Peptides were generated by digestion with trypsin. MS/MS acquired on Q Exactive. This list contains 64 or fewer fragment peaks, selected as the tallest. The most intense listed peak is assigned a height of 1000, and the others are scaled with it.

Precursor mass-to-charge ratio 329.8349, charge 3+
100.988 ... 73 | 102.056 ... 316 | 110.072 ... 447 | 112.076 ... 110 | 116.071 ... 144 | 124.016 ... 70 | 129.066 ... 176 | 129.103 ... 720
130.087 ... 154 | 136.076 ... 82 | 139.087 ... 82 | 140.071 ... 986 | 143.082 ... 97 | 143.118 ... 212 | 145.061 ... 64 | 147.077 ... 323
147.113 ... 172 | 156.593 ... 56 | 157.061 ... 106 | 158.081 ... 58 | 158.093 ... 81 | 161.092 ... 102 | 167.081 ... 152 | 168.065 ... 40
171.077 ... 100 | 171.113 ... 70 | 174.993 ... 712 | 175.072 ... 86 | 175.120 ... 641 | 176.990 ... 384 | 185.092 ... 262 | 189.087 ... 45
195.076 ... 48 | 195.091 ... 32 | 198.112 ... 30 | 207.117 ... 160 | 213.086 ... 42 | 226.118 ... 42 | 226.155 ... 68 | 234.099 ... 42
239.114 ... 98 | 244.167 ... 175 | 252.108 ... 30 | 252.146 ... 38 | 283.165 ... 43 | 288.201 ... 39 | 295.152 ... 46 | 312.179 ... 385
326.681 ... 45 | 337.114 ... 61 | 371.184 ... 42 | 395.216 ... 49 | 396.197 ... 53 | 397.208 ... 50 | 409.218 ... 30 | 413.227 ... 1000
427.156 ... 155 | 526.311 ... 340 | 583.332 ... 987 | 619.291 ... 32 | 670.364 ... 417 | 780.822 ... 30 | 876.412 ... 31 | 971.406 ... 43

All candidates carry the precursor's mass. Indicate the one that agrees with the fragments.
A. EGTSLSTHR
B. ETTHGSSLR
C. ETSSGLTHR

C - ETSSGLTHR.

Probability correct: 0.99
Labelled peaks:
175.120	y1
312.179	y2
156.593	y2++
413.227	y3
207.117	y3++
526.311	y4
583.332	y5
670.364	y6
158.093	y1-NH3
295.152	y2-NH3
395.216	y3-H2O
396.197	y3-NH3
198.112	y3-H2O++
283.165	y5-H2O++
326.681	y6-H2O++
213.086	b2-H2O
102.056	a1
143.118	internal GL-CO
145.061	internal SG
147.077	internal SS-CO
157.061	internal SS-H2O
161.092	internal TS-CO
171.077	internal TS-H2O
171.113	internal GL
175.072	internal SS
189.087	internal TS
239.114	internal TH
409.218	internal GLTH
110.072	imm. H